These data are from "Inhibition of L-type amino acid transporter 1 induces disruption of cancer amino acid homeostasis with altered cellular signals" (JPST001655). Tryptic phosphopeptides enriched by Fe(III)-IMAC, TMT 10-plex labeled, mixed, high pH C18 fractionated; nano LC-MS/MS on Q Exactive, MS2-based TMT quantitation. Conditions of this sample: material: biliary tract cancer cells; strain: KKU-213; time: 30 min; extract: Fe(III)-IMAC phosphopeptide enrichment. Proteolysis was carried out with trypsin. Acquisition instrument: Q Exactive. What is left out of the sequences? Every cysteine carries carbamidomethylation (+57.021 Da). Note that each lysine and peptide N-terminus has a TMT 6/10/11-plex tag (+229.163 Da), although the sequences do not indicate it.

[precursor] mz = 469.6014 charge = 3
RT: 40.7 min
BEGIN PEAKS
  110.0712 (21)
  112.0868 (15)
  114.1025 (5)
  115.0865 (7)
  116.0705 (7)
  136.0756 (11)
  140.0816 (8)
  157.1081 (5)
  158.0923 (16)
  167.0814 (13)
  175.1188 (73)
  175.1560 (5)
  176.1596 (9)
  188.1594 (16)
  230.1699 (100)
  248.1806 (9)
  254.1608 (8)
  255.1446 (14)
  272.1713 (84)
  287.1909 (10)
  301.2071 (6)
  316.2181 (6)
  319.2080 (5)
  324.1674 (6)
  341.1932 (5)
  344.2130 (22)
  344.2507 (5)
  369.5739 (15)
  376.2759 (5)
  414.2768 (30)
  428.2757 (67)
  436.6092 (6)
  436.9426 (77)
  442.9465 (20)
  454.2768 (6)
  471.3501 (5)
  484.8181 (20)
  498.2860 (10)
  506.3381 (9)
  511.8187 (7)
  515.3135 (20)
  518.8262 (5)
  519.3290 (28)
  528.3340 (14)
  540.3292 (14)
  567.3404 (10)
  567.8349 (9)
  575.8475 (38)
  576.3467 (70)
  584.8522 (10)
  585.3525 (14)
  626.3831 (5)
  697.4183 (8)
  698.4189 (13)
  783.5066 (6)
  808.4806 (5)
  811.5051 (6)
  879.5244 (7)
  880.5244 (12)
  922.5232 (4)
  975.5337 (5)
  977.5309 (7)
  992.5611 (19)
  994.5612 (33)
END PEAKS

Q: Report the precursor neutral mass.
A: M = (m/z − 1.00728) × 3 = 1405.782 Da.

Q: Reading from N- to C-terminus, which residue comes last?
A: That is arginine (R).

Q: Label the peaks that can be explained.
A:
mz,ion
175.1188,y1
272.1713,y2
287.1909,b1
344.2130,b2
498.2860,b4
428.2757,b5²⁺
484.8181,b6²⁺
157.1081,y1-H2O
158.0923,y1-NH3
254.1608,y2-H2O
255.1446,y2-NH3
341.1932,y3-H3PO4
454.2768,y4-H3PO4
511.8187,y8-H3PO4²⁺
519.3290,b7-H3PO4²⁺
316.2181,a2
436.9426,prec-H3PO4³⁺
112.0868,imm. R-NH3
230.1699,tag ion

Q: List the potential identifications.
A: GGPGKLS[Phospho]PR
Match probability: 99%